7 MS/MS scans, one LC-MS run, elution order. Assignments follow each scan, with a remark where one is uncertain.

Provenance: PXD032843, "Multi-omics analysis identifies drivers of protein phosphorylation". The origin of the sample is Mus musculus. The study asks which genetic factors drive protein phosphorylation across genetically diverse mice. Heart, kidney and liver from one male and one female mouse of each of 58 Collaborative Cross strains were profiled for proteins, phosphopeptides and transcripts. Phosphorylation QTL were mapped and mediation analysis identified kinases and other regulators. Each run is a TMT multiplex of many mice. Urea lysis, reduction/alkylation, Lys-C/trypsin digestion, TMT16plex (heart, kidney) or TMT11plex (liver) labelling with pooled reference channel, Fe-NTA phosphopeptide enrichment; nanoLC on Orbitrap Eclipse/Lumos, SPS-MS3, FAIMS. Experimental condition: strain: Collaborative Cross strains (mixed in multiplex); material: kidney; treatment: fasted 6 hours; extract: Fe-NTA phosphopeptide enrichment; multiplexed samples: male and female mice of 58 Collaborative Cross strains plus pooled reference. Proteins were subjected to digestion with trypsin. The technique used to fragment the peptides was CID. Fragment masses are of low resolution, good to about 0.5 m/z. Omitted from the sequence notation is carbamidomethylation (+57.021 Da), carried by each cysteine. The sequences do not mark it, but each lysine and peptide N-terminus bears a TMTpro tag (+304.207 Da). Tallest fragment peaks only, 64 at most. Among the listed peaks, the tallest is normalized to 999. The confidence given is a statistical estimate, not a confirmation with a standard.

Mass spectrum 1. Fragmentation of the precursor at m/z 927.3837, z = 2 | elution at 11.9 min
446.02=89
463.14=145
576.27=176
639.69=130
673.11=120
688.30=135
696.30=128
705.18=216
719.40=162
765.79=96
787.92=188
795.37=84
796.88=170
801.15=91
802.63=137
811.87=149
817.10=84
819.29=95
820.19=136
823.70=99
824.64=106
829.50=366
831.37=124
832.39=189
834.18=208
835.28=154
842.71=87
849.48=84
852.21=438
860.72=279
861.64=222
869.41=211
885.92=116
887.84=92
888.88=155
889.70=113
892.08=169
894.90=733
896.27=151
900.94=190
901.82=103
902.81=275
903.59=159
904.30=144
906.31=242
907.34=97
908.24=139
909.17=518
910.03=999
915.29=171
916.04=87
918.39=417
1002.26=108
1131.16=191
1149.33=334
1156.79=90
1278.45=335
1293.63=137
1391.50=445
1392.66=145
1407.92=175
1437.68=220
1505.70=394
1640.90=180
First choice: S(+79.97)ASSDTSEELNSQD
Reliability: strong
Not ruled out: -
Source protein: Na(+)/H(+) exchange regulatory cofactor NHE-RF1 (Nherf1, P70441)
Measured neutral mass: 1852.753 Da
Marked peaks:
463.14 y4
576.27 y5
705.18 y6
834.18 y7
832.39 b5
1149.33 b8
1278.45 b9
1391.50 b10
1505.70 b11
446.02 y4-17
688.30 y6-17
904.30 y8-17
915.29 b6-18
1002.26 b7-18
1293.63 b10-98
918.39 precursor-18(2+)
1392.66 b10 iso1

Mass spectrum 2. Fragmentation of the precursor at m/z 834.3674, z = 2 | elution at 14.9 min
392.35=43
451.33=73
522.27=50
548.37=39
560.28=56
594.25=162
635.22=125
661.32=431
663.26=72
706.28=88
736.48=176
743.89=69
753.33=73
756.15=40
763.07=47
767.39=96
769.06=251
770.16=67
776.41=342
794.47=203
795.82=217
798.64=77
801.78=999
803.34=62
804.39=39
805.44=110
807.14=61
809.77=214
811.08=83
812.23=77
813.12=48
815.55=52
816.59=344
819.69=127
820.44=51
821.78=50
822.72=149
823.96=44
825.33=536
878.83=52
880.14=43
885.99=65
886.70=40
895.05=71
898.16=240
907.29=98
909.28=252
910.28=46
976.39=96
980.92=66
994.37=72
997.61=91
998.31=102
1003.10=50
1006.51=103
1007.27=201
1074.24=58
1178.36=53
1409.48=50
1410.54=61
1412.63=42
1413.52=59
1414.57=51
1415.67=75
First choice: SSDS(+79.97)MDTGAGSIR
Reliability: strong
Not ruled out: -
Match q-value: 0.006
Source protein: ATPase inhibitor, mitochondrial (Atp5if1, O35143)
Measured neutral mass: 1666.720 Da
Marked peaks:
560.28 y6
661.32 y7
776.41 y8
907.29 y9
1074.24 y10
392.35 b1
594.25 b3
1007.27 b6
976.39 y10-98
1178.36 y12-98
663.26 b4-98
794.47 b5-98
909.28 b6-98
451.33 a2
825.33 precursor-18(2+)
910.28 b6-98 iso1

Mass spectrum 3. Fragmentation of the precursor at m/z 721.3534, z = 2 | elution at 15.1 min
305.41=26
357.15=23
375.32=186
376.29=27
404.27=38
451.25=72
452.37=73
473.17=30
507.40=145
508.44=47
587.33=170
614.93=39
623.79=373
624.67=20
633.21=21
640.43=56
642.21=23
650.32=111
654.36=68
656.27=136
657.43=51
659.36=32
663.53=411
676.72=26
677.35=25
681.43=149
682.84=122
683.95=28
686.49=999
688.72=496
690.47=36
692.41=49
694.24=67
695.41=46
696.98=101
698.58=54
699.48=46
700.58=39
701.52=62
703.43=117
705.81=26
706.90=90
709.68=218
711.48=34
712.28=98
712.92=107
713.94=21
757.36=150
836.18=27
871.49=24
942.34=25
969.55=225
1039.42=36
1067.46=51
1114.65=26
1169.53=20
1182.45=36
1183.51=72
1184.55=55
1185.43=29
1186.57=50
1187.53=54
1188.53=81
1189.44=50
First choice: PANST(+79.97)PDLSR
Reliability: weak
Not ruled out: PANS(+79.97)TPDLSR [weak]
Source protein: Tyrosine-protein phosphatase non-receptor type 21 (Ptpn21, Q62136)
Measured neutral mass: 1440.692 Da
Marked peaks, assuming the first:
375.32 y3
1067.46 b7
871.49 y8-98
656.27 b4-18
1169.53 b9-98
587.33 y5 or b3
757.36 y7-98 or b5-98
969.55 b7-98 or y8
712.28 precursor-18(2+)
376.29 y3 iso1

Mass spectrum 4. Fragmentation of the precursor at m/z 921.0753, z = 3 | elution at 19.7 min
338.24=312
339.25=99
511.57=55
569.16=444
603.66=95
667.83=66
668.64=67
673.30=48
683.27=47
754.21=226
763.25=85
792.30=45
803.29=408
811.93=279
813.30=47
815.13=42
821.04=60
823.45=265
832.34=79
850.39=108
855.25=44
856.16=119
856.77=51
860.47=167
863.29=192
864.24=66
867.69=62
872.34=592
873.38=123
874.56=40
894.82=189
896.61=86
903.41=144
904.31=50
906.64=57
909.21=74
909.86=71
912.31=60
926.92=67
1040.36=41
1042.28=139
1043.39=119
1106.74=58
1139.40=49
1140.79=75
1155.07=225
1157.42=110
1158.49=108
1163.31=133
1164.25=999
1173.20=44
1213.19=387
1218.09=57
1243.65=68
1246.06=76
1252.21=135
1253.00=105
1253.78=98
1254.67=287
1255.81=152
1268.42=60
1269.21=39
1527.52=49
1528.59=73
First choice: KFHDS(+79.97)EGDDTEETEDYR
Reliability: very strong
Not ruled out: -
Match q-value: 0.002
Source protein: Bcl-2-associated transcription factor 1 (Bclaf1, Q8K019)
Measured neutral mass: 2760.204 Da
Marked peaks:
338.24 y2
683.27 y5
1042.28 y8
1157.42 y9
813.30 y13(2+)
569.16 b4(2+)
803.29 b8(2+)
860.47 b9(2+)
1155.07 b14(2+)
863.29 b16(3+)
1139.40 y9-18
1527.52 y13-98
603.66 b5-98(2+)
667.83 b6-98(2+)
754.21 b8-98(2+)
926.92 b11-98(2+)
1163.31 b15-98(2+)

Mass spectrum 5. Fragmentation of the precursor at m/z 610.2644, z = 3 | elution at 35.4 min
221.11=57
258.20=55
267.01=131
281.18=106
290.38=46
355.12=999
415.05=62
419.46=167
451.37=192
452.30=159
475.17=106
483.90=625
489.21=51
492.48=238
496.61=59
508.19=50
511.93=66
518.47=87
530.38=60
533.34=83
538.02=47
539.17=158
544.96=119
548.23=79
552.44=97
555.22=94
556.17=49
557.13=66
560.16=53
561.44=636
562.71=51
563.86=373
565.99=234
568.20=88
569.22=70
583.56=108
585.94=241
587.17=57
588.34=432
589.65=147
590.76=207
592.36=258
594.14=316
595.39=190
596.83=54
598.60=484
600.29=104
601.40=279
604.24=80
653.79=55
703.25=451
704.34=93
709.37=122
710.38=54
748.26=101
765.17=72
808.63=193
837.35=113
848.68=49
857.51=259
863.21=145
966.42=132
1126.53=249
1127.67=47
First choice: FQEQECPPS(+79.97)PEP
Reliability: very strong
Not ruled out: -
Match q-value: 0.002
Source protein: Ras-related protein R-Ras2 (Rras2, P62071)
Measured neutral mass: 1827.771 Da
Marked peaks:
703.25 y6
863.21 y7
709.37 b3
837.35 b4
966.42 b5
483.90 b5(2+)
1126.53 b6
563.86 b6(2+)
857.51 b11(2+)
508.19 y5-98
808.63 b11-98(2+)
704.34 y6 iso1
710.38 b3 iso1
1127.67 b6 iso1

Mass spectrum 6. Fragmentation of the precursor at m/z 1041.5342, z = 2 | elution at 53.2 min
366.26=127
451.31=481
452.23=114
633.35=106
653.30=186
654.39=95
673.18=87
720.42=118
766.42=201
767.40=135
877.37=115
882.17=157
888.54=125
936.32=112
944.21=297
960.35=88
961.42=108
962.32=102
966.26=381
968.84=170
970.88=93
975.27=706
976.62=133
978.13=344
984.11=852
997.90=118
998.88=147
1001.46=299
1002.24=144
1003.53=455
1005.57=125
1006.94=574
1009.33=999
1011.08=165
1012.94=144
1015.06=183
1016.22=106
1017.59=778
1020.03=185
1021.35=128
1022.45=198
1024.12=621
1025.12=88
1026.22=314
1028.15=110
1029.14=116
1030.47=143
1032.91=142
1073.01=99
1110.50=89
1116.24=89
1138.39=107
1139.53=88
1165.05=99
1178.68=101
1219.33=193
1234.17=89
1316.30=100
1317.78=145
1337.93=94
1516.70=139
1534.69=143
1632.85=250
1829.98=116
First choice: NLTSS(+79.97)SLNDISDK
Reliability: very weak
Not ruled out: NLTSSS(+79.97)LNDISDK [very weak]; NLTS(+79.97)SSLNDISDK [very weak]
Measured neutral mass: 2081.054 Da
Marked peaks, assuming the first:
451.31 y1
653.30 y3
766.42 y4
633.35 b3
720.42 b4
1516.70 b11
1178.68 y8-17
452.23 y1 iso1
654.39 y3 iso1

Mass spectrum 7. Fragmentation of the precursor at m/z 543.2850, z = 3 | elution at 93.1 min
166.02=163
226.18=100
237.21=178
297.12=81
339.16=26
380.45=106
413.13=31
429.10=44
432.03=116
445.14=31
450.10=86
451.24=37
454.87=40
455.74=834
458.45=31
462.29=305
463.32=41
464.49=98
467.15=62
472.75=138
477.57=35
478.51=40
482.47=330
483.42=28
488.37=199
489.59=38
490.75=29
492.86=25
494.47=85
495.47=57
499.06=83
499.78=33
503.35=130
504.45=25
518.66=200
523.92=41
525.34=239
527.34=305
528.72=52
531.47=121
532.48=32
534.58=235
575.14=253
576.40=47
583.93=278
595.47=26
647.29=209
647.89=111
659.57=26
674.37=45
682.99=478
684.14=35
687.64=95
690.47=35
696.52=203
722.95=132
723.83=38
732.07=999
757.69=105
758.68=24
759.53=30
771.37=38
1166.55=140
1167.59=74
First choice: LASNS(+79.97)PVLPQAF
Reliability: strong
Not ruled out: -
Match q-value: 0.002
Source protein: 26S proteasome non-ATPase regulatory subunit 9 (Psmd9, Q9CR00)
Measured neutral mass: 1626.833 Da
Marked peaks:
166.02 y1
237.21 y2
462.29 y4
575.14 y5
674.37 y6
771.37 y7
576.40 b3
690.47 b4
527.34 b7(2+)
1166.55 b8
583.93 b8(2+)
696.52 b10(2+)
732.07 b11(2+)
445.14 y4-17
759.53 b5-98
478.51 b7-98(2+)
534.58 b8-98(2+)
647.29 b10-98(2+)
682.99 b11-98(2+)
722.95 b11-18(2+)
463.32 y4 iso1
1167.59 b8 iso1